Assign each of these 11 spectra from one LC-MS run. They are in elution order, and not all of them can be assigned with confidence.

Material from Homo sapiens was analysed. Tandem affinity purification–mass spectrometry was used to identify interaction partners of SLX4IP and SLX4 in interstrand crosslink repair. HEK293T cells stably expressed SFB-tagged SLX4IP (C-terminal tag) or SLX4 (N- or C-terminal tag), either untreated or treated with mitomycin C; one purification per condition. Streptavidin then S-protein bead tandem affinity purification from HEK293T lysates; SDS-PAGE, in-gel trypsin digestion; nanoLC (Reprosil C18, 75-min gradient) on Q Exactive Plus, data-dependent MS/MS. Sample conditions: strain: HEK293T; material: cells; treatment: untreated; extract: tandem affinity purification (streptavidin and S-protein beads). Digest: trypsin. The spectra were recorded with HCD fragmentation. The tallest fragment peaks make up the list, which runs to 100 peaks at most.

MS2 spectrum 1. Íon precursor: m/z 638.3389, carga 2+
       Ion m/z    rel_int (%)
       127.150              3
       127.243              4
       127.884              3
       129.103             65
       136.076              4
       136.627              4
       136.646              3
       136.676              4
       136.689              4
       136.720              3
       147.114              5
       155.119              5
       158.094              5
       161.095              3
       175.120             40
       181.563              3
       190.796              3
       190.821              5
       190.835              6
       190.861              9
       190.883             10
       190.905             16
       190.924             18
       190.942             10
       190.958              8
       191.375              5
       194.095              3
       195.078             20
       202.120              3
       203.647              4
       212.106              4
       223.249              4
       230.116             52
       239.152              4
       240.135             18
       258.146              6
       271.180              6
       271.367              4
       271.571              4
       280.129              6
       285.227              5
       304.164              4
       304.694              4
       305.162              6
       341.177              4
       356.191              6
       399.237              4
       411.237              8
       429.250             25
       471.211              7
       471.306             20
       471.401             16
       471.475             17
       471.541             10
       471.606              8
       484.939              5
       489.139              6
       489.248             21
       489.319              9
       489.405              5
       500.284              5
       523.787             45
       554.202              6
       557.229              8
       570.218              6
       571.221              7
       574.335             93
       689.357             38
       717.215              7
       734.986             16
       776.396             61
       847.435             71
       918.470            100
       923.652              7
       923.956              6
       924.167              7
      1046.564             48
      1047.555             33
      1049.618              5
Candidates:
- TQKAASN(deam)GTQIR (prob. 99%)
Molecular formula: C51H90N18O20; Explained intensity: 53%; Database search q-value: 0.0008; Species: Homo sapiens
Ions assigned: 158.094 [y1-NH3]; 175.120 [y1]; 202.120 [a2]; 212.106 [b2-H2O]; 230.116 [b2]; 271.180 [y2-NH3]; 399.237 [y3-NH3]; 411.237 [b4-H2O]; 429.250 [b4]; 500.284 [b5]; 523.787 [y10^2]; 574.335 [y5]; 689.357 [y6]; 776.396 [y7]; 847.435 [y8]; 918.470 [y9]; 1046.564 [y10]

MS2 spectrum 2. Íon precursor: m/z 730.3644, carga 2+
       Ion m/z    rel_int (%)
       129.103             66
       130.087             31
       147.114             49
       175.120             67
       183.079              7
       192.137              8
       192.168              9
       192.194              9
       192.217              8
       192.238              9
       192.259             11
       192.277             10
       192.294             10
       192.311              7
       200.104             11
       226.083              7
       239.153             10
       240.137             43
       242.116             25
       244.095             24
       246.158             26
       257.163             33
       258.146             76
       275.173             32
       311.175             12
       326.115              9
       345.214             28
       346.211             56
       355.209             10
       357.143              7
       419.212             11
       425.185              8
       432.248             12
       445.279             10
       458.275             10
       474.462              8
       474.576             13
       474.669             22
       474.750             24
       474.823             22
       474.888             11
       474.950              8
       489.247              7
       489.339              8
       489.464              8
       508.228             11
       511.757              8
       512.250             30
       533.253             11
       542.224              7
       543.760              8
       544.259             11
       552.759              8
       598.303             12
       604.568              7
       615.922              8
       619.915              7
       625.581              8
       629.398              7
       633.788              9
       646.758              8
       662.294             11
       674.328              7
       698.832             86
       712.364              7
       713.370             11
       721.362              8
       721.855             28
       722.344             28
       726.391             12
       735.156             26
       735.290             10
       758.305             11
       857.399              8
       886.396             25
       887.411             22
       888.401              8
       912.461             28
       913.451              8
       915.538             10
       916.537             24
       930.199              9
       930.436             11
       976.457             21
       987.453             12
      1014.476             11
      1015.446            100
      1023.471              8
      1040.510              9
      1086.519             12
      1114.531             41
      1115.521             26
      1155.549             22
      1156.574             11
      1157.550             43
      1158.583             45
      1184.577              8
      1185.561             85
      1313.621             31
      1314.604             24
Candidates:
- ASVGNREGN(deam)EVAQK (prob. 45%)
- ASVGN(deam)REGNEVAQK (prob. 30%)
Ions assigned for the first candidate: 129.103 [y1-H2O]; 130.087 [y1-NH3]; 147.114 [y1]; 240.137 [b3-H2O]; 257.163 [y2-H2O]; 258.146 [b3]; 275.173 [y2]; 346.211 [y3]; 445.279 [y4]; 508.228 [b10^2]; 721.362 [parent-H2O^2]; 721.855 [parent-NH3^2]; 857.399 [y8-H2O]; 886.396 [b9]; 987.453 [a10]; 1015.446 [b10]; 1086.519 [a11]; 1114.531 [b11]; 1184.577 [y11-H2O]; 1185.561 [b12]; 1313.621 [b13]

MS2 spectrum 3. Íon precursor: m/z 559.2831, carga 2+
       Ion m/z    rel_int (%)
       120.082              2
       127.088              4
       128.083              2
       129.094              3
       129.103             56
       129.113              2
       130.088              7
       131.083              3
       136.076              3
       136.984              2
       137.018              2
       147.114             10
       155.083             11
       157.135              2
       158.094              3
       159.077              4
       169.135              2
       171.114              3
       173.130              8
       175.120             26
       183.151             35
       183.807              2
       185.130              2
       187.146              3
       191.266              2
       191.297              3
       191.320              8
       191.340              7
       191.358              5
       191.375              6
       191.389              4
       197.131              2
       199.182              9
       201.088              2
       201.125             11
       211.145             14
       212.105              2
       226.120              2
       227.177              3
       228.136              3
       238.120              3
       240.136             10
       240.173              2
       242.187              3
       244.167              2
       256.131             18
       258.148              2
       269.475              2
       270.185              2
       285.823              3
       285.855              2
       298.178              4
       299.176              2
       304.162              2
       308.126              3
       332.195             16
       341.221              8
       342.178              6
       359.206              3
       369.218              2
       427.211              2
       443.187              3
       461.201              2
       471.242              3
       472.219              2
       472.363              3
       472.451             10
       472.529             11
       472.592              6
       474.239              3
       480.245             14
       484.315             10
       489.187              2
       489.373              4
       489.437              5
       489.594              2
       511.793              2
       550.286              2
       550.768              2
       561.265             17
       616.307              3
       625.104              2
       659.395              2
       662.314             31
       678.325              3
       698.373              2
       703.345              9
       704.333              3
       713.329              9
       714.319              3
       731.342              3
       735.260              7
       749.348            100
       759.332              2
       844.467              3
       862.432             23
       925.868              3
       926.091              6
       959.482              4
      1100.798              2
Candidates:
- TGPLSTSS(fo)PSR (prob. 75%)
- TGPLSTS(fo)SPSR (prob. 10%)
Species: Homo sapiens
Ions assigned for the first candidate: 129.113 [imm(R)]; 131.083 [a2]; 158.094 [y1-NH3]; 159.077 [b2]; 175.120 [y1]; 228.136 [a3]; 238.120 [b3-H2O]; 256.131 [b3]; 298.178 [int PLS]; 341.221 [a4]; 342.178 [y3-NH3]; 359.206 [y3]; 369.218 [b4]; 471.242 [y9-H2O^2]; 480.245 [y9^2]; 550.768 [parent-NH3^2]; 561.265 [y5]; 662.314 [y6]; 731.342 [y7-H2O]; 749.348 [y7]; 862.432 [y8]; 959.482 [y9]

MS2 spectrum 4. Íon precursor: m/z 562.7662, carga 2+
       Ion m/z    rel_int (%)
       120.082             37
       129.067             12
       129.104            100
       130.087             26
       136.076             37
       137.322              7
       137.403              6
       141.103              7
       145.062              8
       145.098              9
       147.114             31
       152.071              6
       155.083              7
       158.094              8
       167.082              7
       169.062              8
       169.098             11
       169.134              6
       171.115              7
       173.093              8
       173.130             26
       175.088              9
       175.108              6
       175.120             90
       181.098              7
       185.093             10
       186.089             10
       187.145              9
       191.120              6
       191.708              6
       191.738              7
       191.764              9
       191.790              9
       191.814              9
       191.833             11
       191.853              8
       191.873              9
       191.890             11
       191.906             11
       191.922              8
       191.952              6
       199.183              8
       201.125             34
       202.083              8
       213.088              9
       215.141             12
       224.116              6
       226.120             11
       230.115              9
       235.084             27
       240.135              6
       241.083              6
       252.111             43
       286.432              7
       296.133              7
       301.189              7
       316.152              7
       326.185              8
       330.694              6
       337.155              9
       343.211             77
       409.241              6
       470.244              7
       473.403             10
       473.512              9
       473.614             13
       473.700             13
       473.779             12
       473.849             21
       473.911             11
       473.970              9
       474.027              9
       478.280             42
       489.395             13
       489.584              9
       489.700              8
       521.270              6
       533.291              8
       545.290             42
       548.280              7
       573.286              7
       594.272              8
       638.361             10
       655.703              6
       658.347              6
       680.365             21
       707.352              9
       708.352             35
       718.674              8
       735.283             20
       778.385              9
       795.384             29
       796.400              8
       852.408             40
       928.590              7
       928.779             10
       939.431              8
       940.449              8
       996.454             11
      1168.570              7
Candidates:
- AGGSGSYW(ox)PAR (prob. 75%)
Ions assigned: 129.067 [b2]; 136.076 [imm(Y)]; 158.094 [a3]; 175.120 [y1]; 186.089 [b3]; 202.083 [int GGS]; 326.185 [y3-NH3]; 343.211 [y3]; 545.290 [y4]; 708.352 [y5]; 795.384 [y6]; 852.408 [y7]; 939.431 [y8]; 996.454 [y9]

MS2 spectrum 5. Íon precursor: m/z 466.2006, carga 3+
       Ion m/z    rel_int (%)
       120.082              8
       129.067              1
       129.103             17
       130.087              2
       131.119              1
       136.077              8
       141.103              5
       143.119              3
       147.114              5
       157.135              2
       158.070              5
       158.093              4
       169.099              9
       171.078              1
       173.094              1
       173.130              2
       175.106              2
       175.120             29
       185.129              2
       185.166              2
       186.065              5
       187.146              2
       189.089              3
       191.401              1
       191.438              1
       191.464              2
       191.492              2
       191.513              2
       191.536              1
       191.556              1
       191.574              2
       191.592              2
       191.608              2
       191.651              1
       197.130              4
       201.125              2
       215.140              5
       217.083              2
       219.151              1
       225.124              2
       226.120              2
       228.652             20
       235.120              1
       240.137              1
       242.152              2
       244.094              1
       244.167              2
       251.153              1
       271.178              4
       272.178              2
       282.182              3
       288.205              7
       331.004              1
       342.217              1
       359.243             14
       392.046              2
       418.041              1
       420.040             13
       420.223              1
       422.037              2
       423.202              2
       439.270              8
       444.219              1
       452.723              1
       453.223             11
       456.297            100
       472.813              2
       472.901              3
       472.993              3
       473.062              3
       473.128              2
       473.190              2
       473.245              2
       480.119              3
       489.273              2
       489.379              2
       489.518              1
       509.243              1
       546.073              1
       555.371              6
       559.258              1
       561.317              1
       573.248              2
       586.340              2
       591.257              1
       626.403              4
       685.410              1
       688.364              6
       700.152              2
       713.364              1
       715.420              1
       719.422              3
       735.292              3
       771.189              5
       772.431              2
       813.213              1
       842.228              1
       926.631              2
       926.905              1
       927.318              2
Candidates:
- SEM(ox)EPGAAVPALR with an iron(III) ion in place of three protons (+52.911 Da) (unlocalised) (prob. 65%)
- SEMEP(ox)GAAVPALR, carrying an iron(III) ion in place of three protons (+52.911 Da) at an undetermined site (prob. 25%)
Species: Homo sapiens
Ions assigned for the first candidate: 129.067 [int GA]; 141.103 [int PA-CO]; 157.135 [int AL-CO]; 158.093 [y1-NH3]; 169.099 [int PA]; 175.120 [y1]; 185.129 [int AL]; 189.089 [a2]; 197.130 [int VP]; 217.083 [b2]; 226.120 [int PGA]; 228.652 [y4^2]; 242.152 [int AAV]; 271.178 [y2-NH3]; 282.182 [int PAL]; 288.205 [y2]; 342.217 [y3-NH3]; 359.243 [y3]; 439.270 [y4-NH3]; 456.297 [y4]; 546.073 [b4]; 555.371 [y5]; 626.403 [y6]; 700.152 [b6]; 771.189 [b7]; 842.228 [b8]

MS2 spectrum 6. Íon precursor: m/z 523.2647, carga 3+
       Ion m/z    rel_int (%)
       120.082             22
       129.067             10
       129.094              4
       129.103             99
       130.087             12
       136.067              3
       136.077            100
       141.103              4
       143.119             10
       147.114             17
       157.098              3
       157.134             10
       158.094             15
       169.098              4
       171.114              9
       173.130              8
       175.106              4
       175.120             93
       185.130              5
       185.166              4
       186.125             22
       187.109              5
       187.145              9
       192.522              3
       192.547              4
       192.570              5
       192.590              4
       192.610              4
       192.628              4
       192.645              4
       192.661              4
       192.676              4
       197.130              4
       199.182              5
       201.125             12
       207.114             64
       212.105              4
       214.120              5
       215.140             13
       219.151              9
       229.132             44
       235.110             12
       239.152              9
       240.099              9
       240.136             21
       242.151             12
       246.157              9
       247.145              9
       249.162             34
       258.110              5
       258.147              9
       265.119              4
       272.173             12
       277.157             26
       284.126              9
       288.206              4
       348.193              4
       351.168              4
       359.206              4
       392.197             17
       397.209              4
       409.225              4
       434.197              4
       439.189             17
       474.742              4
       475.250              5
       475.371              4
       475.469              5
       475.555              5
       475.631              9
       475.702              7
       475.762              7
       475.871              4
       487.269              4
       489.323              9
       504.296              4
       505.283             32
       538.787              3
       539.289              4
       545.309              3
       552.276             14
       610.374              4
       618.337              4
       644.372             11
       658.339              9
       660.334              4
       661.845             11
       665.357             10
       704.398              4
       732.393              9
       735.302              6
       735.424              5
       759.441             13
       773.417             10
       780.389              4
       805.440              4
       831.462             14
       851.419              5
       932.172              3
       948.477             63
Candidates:
- AYEQKPADLLM(diox)EK (prob. 90%)
Molecular formula: C68H110N16O24S; Explained intensity: 38%; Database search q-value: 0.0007; Species: Homo sapiens
Ions assigned: 129.103 [y1-H2O]; 130.087 [y1-NH3]; 136.077 [imm(Y)]; 147.114 [y1]; 207.114 [a2]; 235.110 [b2]; 258.147 [y2-H2O]; 284.126 [int PAD]; 397.209 [int PADL]; 439.189 [y3]; 474.742 [y8^2]; 538.787 [y9^2]; 539.289 [y9^2 isotope]; 552.276 [y4]; 658.339 [y11-H2O^2]; 665.357 [y5]; 780.389 [y6]; 851.419 [y7]; 948.477 [y8]

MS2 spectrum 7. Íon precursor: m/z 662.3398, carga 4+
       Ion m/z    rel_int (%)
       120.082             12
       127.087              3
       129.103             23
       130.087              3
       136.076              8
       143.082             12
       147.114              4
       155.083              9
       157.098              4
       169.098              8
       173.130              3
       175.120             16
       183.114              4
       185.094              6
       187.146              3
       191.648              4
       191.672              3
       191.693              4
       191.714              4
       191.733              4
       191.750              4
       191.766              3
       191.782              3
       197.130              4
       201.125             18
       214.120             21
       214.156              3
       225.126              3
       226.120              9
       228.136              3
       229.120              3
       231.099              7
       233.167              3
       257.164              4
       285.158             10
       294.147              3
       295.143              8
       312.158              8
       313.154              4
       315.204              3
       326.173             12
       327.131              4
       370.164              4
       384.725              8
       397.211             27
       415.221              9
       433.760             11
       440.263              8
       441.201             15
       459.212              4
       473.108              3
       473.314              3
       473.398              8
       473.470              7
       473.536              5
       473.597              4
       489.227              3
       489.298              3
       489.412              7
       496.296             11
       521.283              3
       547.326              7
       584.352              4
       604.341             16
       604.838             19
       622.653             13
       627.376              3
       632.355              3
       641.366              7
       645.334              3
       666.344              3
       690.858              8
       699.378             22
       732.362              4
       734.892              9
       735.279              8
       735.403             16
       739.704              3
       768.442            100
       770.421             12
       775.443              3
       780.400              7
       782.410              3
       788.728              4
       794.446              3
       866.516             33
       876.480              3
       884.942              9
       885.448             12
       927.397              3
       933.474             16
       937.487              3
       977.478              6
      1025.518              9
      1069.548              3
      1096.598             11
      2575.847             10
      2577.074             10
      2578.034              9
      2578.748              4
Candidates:
- AAAAPGASPSPGGDAAW(kyn)SEAGPGPRPLAR (prob. 40%)
Ions assigned: 143.082 [b2]; 175.120 [y1]; 214.120 [b3]; 226.120 [int APG]; 257.164 [a4]; 285.158 [b4]; 313.154 [int PGAS]; 327.131 [int PGGD]; 496.296 [y10^2]; 604.341 [y12^2]; 604.838 [y12^2 isotope]; 622.653 [y19^3]; 690.858 [y13-NH3^2]; 699.378 [y13^2]; 734.892 [y14^2]; 884.942 [y18^2]; 885.448 [y18^2 isotope]; 933.474 [y19^2]; 1025.518 [y21^2]

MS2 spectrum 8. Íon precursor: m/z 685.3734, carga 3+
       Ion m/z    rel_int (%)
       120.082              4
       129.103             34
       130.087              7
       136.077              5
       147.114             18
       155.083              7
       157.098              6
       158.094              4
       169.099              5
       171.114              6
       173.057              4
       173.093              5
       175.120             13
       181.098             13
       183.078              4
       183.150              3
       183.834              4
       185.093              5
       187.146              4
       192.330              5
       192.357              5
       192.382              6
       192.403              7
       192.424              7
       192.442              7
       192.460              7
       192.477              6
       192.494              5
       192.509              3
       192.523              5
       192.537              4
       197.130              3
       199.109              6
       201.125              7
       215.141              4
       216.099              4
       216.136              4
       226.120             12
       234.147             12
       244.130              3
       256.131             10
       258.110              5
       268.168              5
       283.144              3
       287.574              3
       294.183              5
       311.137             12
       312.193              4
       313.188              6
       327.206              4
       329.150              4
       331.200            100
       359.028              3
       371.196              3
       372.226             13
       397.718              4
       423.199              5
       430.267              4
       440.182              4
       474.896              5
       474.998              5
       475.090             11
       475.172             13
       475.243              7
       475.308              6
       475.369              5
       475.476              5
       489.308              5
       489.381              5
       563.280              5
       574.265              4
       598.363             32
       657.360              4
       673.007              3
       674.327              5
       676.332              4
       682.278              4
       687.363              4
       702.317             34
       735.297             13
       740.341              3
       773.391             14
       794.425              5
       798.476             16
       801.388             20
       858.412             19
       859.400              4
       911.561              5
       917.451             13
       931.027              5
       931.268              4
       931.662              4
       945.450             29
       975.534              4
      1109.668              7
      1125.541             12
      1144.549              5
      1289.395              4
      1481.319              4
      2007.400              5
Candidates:
- (fo)-SRGGTSQVGSPTLLSPAVPSK (prob. 55%)
- SRGGTS(fo)QVGSPTLLSPAVPSK (prob. 15%)
- S(fo)RGGTSQVGSPTLLSPAVPSK (prob. 15%)
Ions assigned for the first candidate: 129.103 [y1-H2O]; 130.087 [y1-NH3]; 147.114 [y1]; 157.098 [y3-H2O^2]; 169.099 [int PA]; 171.114 [int AV]; 181.098 [int PT-H2O]; 185.093 [int SP]; 187.146 [int TL-CO]; 197.130 [int VP]; 199.109 [int PT]; 201.125 [int LS]; 215.141 [int TL]; 216.099 [int SQ]; 216.136 [y2-H2O]; 226.120 [int VGS-H2O]; 234.147 [y2]; 244.130 [int VGS]; 256.131 [int SPA]; 268.168 [int PAV]; 294.183 [int PTL-H2O]; 312.193 [int PTL]; 313.188 [y3-H2O]; 331.200 [y3]; 430.267 [y4]; 563.280 [b12-H2O^2]; 574.265 [b6]; 598.363 [y6]; 674.327 [a7]; 702.317 [b7]; 773.391 [a8]; 798.476 [y8]; 801.388 [b8]; 858.412 [b9]; 911.561 [y9]; 917.451 [a10]; 945.450 [b10]; 1109.668 [y11]; 1125.541 [b12-H2O]

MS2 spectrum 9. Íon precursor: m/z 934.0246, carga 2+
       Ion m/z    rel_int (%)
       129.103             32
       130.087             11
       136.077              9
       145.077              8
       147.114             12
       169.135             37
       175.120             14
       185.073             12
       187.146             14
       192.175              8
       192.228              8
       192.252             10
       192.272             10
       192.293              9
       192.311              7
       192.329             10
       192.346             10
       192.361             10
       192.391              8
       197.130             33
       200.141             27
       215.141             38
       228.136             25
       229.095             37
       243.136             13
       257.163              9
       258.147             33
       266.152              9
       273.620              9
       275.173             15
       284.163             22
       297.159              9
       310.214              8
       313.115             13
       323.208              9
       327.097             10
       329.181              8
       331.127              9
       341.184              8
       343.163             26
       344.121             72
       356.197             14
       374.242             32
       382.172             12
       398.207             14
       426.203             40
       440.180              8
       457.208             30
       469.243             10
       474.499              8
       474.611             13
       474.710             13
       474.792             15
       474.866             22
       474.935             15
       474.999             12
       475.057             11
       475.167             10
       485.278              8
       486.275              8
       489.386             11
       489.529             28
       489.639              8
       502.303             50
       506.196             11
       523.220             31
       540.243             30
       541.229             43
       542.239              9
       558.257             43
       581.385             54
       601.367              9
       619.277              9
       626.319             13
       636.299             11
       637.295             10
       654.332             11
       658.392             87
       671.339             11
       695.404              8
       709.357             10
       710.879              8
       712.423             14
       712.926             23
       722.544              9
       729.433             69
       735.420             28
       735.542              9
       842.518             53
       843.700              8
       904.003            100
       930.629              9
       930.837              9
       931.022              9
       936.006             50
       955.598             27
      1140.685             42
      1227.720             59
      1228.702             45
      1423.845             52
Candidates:
- LEGGSPVSGQLLAGVQVQK (prob. 99%)
Molecular formula: C81H139N23O27; Explained intensity: 40%; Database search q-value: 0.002; Species: Homo sapiens
Ions assigned: 129.103 [y1-H2O]; 130.087 [y1-NH3]; 147.114 [y1]; 215.141 [a2]; 228.136 [int AGV]; 243.136 [b2]; 257.163 [y2-H2O]; 258.147 [y2-NH3]; 266.152 [int SPV-H2O]; 275.173 [y2]; 284.163 [int SPV]; 331.127 [int EGGS]; 341.184 [int GSPV]; 356.197 [int QVQ]; 374.242 [y3]; 426.203 [b5-H2O]; 469.243 [int PVSGQ]; 485.278 [y4-NH3]; 502.303 [y4]; 601.367 [y5]; 658.392 [y6]; 709.357 [b8-H2O]; 712.423 [y14^2]; 712.926 [y14^2 isotope]; 729.433 [y7]; 842.518 [y8]; 955.598 [y9]; 1140.685 [y11]; 1227.720 [y12]; 1423.845 [y14]

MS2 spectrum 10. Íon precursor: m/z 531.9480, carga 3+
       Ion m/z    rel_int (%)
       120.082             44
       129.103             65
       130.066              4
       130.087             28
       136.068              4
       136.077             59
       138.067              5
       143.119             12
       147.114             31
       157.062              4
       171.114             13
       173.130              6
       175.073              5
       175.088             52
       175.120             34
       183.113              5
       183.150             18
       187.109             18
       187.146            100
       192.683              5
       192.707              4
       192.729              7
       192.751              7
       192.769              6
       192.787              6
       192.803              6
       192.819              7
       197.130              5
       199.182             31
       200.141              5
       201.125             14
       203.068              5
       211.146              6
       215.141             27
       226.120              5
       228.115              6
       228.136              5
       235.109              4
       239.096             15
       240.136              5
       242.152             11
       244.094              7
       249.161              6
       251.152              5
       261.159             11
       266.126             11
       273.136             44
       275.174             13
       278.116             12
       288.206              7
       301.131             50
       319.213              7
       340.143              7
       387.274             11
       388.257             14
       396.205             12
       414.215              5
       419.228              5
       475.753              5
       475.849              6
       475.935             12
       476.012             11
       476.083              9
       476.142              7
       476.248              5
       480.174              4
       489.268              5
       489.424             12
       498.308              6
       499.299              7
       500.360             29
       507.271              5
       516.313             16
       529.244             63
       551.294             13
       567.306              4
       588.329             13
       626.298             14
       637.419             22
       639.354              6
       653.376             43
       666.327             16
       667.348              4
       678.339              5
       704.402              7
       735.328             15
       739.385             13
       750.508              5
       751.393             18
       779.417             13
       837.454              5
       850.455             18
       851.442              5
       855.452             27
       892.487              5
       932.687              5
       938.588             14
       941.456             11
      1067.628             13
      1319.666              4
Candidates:
- HYLDPLW(ox)HQLGAK (prob. 90%)
Molecular formula: C75H108N20O19; Explained intensity: 38%; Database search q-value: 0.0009; Species: Homo sapiens
Ions assigned: 129.103 [y1-H2O]; 130.087 [y1-NH3]; 136.077 [imm(Y)]; 147.114 [y1]; 200.141 [y2-H2O]; 201.125 [y2-NH3]; 242.152 [int LGA]; 273.136 [a2]; 275.174 [y3]; 301.131 [b2]; 388.257 [y4]; 396.205 [b3-H2O]; 414.215 [b3]; 516.313 [y5]; 529.244 [b4]; 626.298 [b5]; 653.376 [y6]; 678.339 [int PLW(ox)HQ]; 739.385 [b6]; 855.452 [y7]; 941.456 [b7]; 1319.666 [b10]

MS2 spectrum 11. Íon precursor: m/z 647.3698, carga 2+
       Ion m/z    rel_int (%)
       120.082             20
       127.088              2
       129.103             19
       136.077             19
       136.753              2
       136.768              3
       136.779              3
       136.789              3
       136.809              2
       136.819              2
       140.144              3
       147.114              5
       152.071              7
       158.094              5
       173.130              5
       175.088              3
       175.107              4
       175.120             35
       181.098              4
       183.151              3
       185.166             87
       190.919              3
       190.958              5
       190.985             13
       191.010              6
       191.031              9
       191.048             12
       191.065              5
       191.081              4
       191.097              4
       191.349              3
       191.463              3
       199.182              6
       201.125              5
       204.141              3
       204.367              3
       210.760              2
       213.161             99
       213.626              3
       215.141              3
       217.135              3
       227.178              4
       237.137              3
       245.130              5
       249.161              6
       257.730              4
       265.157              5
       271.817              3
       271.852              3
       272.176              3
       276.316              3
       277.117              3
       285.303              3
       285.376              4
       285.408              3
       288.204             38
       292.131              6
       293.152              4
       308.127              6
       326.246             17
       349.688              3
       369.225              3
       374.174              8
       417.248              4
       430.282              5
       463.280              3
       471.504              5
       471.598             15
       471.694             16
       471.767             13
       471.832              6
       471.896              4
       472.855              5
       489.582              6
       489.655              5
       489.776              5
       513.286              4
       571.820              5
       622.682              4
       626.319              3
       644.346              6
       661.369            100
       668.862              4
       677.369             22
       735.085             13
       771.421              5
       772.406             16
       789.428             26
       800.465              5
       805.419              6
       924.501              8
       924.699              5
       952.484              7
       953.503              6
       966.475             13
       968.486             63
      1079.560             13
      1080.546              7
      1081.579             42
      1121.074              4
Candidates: not identified